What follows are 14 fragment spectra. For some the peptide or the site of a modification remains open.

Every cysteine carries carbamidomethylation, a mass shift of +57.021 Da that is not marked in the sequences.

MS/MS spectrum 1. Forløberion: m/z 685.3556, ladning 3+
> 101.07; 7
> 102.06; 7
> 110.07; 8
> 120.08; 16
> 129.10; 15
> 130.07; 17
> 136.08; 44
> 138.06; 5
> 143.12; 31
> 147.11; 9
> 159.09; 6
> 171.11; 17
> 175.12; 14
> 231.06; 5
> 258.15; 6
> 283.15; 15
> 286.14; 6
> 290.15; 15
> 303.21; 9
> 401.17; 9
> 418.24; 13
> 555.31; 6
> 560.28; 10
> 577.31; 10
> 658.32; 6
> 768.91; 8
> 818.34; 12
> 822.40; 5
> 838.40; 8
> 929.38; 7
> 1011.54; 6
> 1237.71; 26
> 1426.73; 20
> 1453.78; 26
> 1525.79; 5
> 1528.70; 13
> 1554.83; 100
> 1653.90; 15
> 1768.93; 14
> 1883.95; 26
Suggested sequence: GLDDVTSEPLIQRPDDRK 99%
Calculated mass: 2053.0440 Da
Precursor error: +0.5 ppm
Matched intensity: 58%
Bond coverage: 9 of 17
Measured neutral mass: 2053.045 Da
Marked peaks: 147.11 = y1 +K, 303.21 = y2 +R, 418.24 = y3 +D, 1237.71 = y10, 1453.78 = y12 +SE, 1554.83 = y13 +T, 1653.90 = y14 +V, 1768.93 = y15 +D, 1883.95 = y16 +D, 171.11 = b2 +GL, 286.14 = b3 +D, 401.17 = b4 +D, 129.10 = y1-H2O, 768.91 = y13-H2O^2, 143.12 = a2, 258.15 = a3, 231.06 = internal-DD, 101.07 = immonium Q, 102.06 = immonium E

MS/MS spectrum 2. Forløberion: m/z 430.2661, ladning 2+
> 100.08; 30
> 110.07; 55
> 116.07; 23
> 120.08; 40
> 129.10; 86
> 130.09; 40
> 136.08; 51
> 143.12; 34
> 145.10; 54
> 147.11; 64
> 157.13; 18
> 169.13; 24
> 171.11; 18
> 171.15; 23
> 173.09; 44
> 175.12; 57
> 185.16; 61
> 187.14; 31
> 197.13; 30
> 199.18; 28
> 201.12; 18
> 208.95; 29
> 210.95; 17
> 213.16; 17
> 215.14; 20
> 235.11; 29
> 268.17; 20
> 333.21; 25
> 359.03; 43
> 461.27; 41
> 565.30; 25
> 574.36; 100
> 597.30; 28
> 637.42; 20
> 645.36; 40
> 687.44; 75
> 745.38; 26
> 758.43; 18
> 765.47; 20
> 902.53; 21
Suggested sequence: ATIIQSVK 99%
Calculated mass: 858.5175 Da
Precursor error: +0.2 ppm
Matched intensity: 38%
Bond coverage: 5 of 7
Measured neutral mass: 858.518 Da
Marked peaks: 147.11 = y1 +K, 333.21 = y3 +SV, 461.27 = y4 +Q, 574.36 = y5 +I, 687.44 = y6 +I, 173.09 = b2 +AT, 129.10 = y1-H2O, 130.09 = y1-NH3, 268.17 = b3-H2O, 145.10 = a2

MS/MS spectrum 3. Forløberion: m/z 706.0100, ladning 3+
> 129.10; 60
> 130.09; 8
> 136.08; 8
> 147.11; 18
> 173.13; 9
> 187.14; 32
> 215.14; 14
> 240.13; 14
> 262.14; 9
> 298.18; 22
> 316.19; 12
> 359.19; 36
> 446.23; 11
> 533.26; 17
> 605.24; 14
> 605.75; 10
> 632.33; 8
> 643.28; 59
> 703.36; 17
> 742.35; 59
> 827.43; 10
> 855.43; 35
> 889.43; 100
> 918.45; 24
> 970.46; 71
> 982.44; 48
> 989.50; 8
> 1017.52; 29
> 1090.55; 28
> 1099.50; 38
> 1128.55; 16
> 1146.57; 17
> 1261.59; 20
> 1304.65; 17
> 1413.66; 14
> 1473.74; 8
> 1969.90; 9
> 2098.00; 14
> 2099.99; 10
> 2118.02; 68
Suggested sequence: RGNAEDVIDEKGEAVSSPDK 99%
Calculated mass: 2115.0080 Da
Precursor error: +0.1 ppm
Matched intensity: 66%
Bond coverage: 13 of 19
Measured neutral mass: 2115.008 Da
Marked peaks: 147.11 = y1 +K, 262.14 = y2 +D, 359.19 = y3 +P, 446.23 = y4 +S, 533.26 = y5 +S, 632.33 = y6 +V, 703.36 = y7 +A, 889.43 = y9 +GE, 1017.52 = y10 +K, 1146.57 = y11 +E, 1261.59 = y12 +D, 1473.74 = y14 +VI, 643.28 = b6, 742.35 = b7 +V, 855.43 = b8 +I, 970.46 = b9 +D, 1099.50 = b10 +E, 1413.66 = b13 +KGE, 1969.90 = b19, 129.10 = y1-H2O, 130.09 = y1-NH3, 1128.55 = y11-H2O, 827.43 = a8

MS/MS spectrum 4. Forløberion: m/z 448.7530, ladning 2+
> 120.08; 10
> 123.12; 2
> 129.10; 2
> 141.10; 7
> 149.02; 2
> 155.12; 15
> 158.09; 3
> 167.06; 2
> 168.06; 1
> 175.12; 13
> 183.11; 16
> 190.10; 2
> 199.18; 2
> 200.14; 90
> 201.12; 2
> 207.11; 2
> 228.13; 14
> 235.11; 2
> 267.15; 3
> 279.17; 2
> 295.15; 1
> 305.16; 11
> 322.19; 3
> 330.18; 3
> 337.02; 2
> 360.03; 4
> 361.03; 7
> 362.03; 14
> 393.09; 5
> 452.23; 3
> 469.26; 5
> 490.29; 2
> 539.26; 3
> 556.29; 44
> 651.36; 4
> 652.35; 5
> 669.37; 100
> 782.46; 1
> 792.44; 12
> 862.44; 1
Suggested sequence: NIISFFR 99%
Calculated mass: 895.4916 Da
Precursor error: -0.2 ppm
Matched intensity: 79%
Bond coverage: 6 of 6
Measured neutral mass: 895.491 Da
Marked peaks: 175.12 = y1 +R, 322.19 = y2 +F, 469.26 = y3 +F, 556.29 = y4 +S, 669.37 = y5 +I, 782.46 = y6 +I, 228.13 = b2 +NI, 158.09 = y1-NH3, 305.16 = y2-NH3, 452.23 = y3-NH3, 539.26 = y4-NH3, 651.36 = y5-H2O, 652.35 = y5-NH3, 200.14 = a2, 183.11 = internal-IS-H2O, 201.12 = internal-IS, 207.11 = internal-SF-CO, 235.11 = internal-SF, 267.15 = internal-FF-CO, 295.15 = internal-FF, 120.08 = immonium F

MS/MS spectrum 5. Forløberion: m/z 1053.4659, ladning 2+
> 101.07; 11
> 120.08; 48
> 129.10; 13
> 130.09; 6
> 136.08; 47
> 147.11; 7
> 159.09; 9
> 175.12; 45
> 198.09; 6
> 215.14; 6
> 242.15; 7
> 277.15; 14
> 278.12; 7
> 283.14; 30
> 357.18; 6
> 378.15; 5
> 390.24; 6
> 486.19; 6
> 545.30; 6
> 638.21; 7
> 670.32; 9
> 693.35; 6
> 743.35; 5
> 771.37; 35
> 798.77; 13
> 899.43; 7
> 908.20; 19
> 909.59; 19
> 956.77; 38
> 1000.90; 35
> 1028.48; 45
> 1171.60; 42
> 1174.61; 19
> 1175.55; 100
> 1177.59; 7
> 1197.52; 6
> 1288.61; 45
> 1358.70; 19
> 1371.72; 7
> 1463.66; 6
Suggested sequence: YFDDNYLFEQTNSFFR 90%
Calculated mass: 2104.9167 Da
Precursor error: +0.3 ppm
Matched intensity: 57%
Bond coverage: 7 of 15
Measured neutral mass: 2104.917 Da
Marked peaks: 175.12 = y1 +R, 670.32 = y5, 771.37 = y6 +T, 899.43 = y7 +Q, 1028.48 = y8 +E, 1175.55 = y9 +F, 1288.61 = y10 +L, 638.21 = b5-NH3, 283.14 = a2, 277.15 = internal-YL, 101.07 = immonium Q, 120.08 = immonium F, 136.08 = immonium Y

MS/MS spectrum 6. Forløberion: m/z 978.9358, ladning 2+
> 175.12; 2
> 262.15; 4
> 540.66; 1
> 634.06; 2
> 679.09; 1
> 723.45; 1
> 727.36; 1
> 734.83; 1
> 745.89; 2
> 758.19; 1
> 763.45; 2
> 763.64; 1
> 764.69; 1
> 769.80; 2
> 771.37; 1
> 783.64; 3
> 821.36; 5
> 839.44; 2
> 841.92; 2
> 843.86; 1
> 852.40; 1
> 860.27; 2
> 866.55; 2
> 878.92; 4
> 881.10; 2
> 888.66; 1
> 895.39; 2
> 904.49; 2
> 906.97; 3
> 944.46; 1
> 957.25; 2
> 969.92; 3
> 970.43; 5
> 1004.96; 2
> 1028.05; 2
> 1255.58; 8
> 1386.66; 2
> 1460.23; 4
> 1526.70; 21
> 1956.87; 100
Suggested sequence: SLDDGVDEENRHQAESR 90%
Calculated mass: 1955.8569 Da
Precursor error: +0.1 ppm
Matched intensity: 72%
Bond coverage: 6 of 16
Measured neutral mass: 1955.857 Da
Marked peaks: 175.12 = y1 +R, 262.15 = y2 +S, 727.36 = y6, 1255.58 = y10, 1526.70 = y13 +GVD, 821.36 = y14^2 +D, 969.92 = precursor-H2O^2, 970.43 = precursor-NH3^2, 1956.87 = precursor

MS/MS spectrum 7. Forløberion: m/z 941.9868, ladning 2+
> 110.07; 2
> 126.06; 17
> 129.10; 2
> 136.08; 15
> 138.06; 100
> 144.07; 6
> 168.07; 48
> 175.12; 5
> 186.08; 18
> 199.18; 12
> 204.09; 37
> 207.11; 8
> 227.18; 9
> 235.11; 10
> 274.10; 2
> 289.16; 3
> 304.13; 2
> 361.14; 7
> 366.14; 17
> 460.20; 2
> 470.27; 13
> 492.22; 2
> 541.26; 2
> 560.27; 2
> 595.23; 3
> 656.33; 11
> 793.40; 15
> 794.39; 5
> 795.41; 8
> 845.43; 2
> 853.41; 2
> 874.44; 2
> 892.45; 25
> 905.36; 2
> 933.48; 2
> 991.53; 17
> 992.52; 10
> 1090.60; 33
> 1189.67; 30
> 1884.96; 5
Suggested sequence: YASTGDVVVVVHADHSVK 90%
Calculated mass: 1881.9585 Da
Precursor error: +0.3 ppm
Matched intensity: 39%
Bond coverage: 8 of 17
Measured neutral mass: 1881.959 Da
Marked peaks: 470.27 = y4, 656.33 = y6 +AD, 793.40 = y7 +H, 1189.67 = y11, 235.11 = b2 +YA, 595.23 = b6, 892.45 = b9 +VVV, 991.53 = b10 +V, 1090.60 = b11 +V, 129.10 = y1-H2O, 304.13 = b3-H2O, 874.44 = b9-H2O, 207.11 = a2, 933.48 = precursor-NH3^2, 274.10 = internal-TGD, 361.14 = internal-STGD, 110.07 = immonium H, 136.08 = immonium Y

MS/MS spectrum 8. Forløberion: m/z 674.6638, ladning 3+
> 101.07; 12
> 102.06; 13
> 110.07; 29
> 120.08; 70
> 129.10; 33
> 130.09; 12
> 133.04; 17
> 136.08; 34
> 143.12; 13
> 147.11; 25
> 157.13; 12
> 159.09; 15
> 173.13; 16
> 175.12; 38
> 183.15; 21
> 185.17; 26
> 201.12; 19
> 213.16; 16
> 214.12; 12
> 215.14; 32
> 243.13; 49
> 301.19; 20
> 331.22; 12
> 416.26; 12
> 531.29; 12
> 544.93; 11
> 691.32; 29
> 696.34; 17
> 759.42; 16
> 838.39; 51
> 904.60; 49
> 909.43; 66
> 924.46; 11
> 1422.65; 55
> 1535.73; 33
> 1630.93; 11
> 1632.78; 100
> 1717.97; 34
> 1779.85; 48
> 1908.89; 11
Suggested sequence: IEFPISECCILVDDRR 90%
Calculated mass: 2020.9710 Da
Precursor error: -0.7 ppm
Matched intensity: 51%
Bond coverage: 7 of 15
Measured neutral mass: 2020.970 Da
Marked peaks: 175.12 = y1 +R, 331.22 = y2 +R, 1422.65 = y11, 1535.73 = y12 +I, 1632.78 = y13 +P, 544.93 = y13^3, 1779.85 = y14 +F, 1908.89 = y15 +E, 243.13 = b2 +IE, 215.14 = a2, 173.13 = internal-IS-CO, 185.17 = internal-LV-CO, 201.12 = internal-IS, 213.16 = internal-LV, 102.06 = immonium E, 120.08 = immonium F, 133.04 = immonium C(cam)

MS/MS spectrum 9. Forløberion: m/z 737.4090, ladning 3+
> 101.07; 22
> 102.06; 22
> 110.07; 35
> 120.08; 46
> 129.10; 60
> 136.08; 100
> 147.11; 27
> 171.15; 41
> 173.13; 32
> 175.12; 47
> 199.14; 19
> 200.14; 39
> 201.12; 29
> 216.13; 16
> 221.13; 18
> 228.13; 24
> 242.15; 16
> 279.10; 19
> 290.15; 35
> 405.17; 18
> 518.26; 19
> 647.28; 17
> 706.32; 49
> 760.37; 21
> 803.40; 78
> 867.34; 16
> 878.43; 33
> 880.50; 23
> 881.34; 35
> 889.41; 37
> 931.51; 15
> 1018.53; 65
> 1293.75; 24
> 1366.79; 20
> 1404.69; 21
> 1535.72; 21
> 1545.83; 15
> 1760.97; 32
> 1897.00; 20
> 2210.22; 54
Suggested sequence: SIIHTLLVDTVSKGEANISGR 90%
Calculated mass: 2209.2066 Da
Precursor error: -0.7 ppm
Matched intensity: 36%
Bond coverage: 8 of 20
Measured neutral mass: 2209.205 Da
Marked peaks: 175.12 = y1 +R, 803.40 = y8, 931.51 = y9 +K, 1018.53 = y10 +S, 1545.83 = y15, 880.50 = y17^2 +TL, 1897.00 = y18 +H, 201.12 = b2 +SI, 1760.97 = b17-H2O, 173.13 = a2, 2210.22 = precursor, 102.06 = immonium E, 110.07 = immonium H

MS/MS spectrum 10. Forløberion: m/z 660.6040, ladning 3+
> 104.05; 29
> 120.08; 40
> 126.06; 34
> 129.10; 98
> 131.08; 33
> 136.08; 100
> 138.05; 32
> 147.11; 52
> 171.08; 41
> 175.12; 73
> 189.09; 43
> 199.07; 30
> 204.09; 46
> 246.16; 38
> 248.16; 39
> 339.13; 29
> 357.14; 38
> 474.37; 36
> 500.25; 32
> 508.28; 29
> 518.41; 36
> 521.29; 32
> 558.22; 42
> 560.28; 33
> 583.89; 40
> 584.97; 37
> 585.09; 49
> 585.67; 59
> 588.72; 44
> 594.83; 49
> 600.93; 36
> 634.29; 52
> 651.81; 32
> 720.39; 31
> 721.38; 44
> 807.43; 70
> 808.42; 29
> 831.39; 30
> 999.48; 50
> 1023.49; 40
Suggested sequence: ESGTSGCMM[Oxidation]DTSGTNTVTK 55%; else ESGTSGCM[Oxidation]MDTSGTNTVTK 35%
Localization is not certain.
Measured neutral mass: 1978.790 Da
Marked peaks (best match): 147.11 = y1 +K, 248.16 = y2 +T, 720.39 = y7, 807.43 = y8 +S, 1023.49 = y10 +DT, 129.10 = y1-H2O, 199.07 = b2-H2O, 357.14 = b4-H2O, 189.09 = a2, 104.05 = immonium M

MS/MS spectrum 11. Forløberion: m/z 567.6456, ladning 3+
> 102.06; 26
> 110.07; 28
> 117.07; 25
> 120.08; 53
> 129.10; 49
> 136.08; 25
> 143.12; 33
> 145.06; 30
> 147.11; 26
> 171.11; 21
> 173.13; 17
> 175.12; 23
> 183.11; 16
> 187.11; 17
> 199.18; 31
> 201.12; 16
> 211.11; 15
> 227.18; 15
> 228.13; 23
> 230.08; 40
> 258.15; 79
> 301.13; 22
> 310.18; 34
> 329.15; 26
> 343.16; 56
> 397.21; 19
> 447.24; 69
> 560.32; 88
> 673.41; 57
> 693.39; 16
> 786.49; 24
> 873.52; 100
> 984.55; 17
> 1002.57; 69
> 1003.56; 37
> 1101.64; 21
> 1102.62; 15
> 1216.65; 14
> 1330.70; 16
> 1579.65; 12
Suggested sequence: SGLLNDVESLLLHYK 99%
Calculated mass: 1699.9145 Da
Precursor error: +0.3 ppm
Matched intensity: 84%
Bond coverage: 13 of 14
Measured neutral mass: 1699.915 Da
Marked peaks: 147.11 = y1 +K, 310.18 = y2 +Y, 447.24 = y3 +H, 560.32 = y4 +L, 673.41 = y5 +L, 786.49 = y6 +L, 873.52 = y7 +S, 1002.57 = y8 +E, 1101.64 = y9 +V, 1216.65 = y10 +D, 1330.70 = y11 +N, 145.06 = b2 +SG, 258.15 = b3 +L, 129.10 = y1-H2O, 984.55 = y8-H2O, 117.07 = a2, 143.12 = internal-GL-CO, 171.11 = internal-GL, 173.13 = internal-SL-CO, 183.11 = internal-SL-H2O, 199.18 = internal-LL-CO, 201.12 = internal-SL, 227.18 = internal-LL, 228.13 = internal-LN, 230.08 = internal-ND, 301.13 = internal-HY, 329.15 = internal-NDV, 343.16 = internal-LND, 102.06 = immonium E, 110.07 = immonium H, 136.08 = immonium Y

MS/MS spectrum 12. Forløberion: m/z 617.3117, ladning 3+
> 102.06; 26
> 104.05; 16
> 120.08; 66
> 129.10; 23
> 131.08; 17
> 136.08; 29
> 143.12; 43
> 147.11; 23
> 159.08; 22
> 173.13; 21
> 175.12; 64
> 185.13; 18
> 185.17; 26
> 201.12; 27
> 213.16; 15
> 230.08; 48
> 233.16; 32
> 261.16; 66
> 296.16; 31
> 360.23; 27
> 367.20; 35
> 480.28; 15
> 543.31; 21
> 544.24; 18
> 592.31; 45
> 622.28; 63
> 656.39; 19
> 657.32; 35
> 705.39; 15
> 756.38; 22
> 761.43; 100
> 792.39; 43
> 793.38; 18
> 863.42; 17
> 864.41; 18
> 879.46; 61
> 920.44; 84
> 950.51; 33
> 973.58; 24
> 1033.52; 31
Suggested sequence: DNLDETVLASSIMNTVK 90%
Calculated mass: 1848.9139 Da
Precursor error: -0.3 ppm
Matched intensity: 21%
Bond coverage: 6 of 16
Measured neutral mass: 1848.913 Da
Marked peaks: 147.11 = y1 +K, 592.31 = y5, 705.39 = y6 +I, 879.46 = y8 +SS, 950.51 = y9 +A, 230.08 = b2 +DN, 129.10 = y1-H2O, 102.06 = immonium E, 104.05 = immonium M

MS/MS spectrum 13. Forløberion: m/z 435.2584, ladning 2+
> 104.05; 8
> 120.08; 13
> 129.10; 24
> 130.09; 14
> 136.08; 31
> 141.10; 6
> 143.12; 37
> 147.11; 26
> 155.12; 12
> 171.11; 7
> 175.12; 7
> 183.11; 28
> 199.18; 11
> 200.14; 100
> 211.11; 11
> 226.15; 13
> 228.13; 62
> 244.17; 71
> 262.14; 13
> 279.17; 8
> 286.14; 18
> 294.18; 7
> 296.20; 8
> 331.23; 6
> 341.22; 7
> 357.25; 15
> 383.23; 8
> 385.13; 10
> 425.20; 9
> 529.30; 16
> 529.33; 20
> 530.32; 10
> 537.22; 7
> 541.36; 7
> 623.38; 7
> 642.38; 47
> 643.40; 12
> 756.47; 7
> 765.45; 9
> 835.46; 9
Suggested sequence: NLIGDLPK 99%
Calculated mass: 868.5018 Da
Precursor error: +0.5 ppm
Matched intensity: 63%
Bond coverage: 5 of 7
Measured neutral mass: 868.502 Da
Marked peaks: 147.11 = y1 +K, 244.17 = y2 +P, 357.25 = y3 +L, 529.30 = y5 +GD, 642.38 = y6 +I, 228.13 = b2 +NL, 341.22 = b3 +I, 129.10 = y1-H2O, 130.09 = y1-NH3, 226.15 = y2-H2O, 211.11 = b2-NH3, 200.14 = a2, 143.12 = internal-IG-CO, 171.11 = internal-IG, 286.14 = internal-IGD

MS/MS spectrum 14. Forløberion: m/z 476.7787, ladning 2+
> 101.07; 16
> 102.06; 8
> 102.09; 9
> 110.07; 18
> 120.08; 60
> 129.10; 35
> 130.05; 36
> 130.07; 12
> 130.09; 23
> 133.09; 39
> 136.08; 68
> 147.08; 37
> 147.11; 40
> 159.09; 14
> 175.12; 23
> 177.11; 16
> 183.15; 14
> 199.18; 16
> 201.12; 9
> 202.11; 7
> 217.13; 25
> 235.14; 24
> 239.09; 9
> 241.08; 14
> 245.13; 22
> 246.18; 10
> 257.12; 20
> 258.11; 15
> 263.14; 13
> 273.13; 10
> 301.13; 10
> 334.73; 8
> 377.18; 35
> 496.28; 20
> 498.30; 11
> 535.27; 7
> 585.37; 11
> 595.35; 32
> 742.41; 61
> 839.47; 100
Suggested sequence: LPFVSYVK 99%
Calculated mass: 951.5430 Da
Precursor error: -0.1 ppm
Matched intensity: 57%
Bond coverage: 6 of 7
Measured neutral mass: 951.543 Da
Marked peaks: 147.11 = y1 +K, 246.18 = y2 +V, 496.28 = y4 +SY, 595.35 = y5 +V, 742.41 = y6 +F, 839.47 = y7 +P, 129.10 = y1-H2O, 130.09 = y1-NH3, 183.15 = a2, 217.13 = internal-PF-CO, 235.14 = internal-YV-CO, 245.13 = internal-PF, 263.14 = internal-YV, 120.08 = immonium F, 136.08 = immonium Y

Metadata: Sample origin: Trypanosoma brucei. The proteins were cleaved with trypsin. The instrument was Q Exactive. The peak lists were processed by MaxQuant, which moves fragments of known charge to their 1+ m/z.